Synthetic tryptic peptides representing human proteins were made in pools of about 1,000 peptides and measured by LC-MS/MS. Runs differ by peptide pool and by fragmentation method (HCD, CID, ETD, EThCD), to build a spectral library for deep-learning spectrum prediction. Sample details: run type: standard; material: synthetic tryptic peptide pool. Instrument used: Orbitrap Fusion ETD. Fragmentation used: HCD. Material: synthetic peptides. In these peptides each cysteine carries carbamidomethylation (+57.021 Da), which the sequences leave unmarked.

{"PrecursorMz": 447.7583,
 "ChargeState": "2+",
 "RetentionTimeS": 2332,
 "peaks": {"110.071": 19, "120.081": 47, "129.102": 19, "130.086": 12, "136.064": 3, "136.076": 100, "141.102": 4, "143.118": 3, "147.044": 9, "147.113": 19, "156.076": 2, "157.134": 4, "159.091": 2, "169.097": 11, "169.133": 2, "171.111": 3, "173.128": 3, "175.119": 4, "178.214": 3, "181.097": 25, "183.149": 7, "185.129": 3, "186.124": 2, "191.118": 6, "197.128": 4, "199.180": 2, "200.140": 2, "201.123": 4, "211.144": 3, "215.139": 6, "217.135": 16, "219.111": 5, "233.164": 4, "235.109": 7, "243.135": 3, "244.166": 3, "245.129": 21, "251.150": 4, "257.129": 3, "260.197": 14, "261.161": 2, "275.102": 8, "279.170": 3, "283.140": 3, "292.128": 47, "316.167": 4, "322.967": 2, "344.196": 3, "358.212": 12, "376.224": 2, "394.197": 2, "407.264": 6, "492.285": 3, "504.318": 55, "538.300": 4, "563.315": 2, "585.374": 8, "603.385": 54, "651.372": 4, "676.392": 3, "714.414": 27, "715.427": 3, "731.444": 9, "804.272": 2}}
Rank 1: YQVPFLK (99%)
PTMs: none
Calculated monoisotopic mass: 893.5011 Da
Matched intensity: 71%
Bonds covered: 6 of 6
Precursor neutral mass: 893.502 Da
Peptide ends: one end was not made by the enzyme
Residues whose order the peaks leave open: none
Fragment ions:
- y_1, 147.11
- y_2, 260.20
- y_3, 407.26
- y_4, 504.32
- y_5, 603.39
- y_6, 731.44
- b_2, 292.13
- y_1-H2O, 129.10
- y_1-NH3, 130.09
- y_6-NH3, 714.41
- b_2-NH3, 275.10
- int. VP-CO, 169.13
- int. VP, 197.13
- int. PF-CO, 217.14
- int. FL-CO, 233.16
- int. PF, 245.13
- int. FL, 261.16
- int. VPF, 344.20
- int. PFL, 358.21
- immonium F, 120.08
- immonium Y, 136.08
- y_6-NH3 iso1, 715.43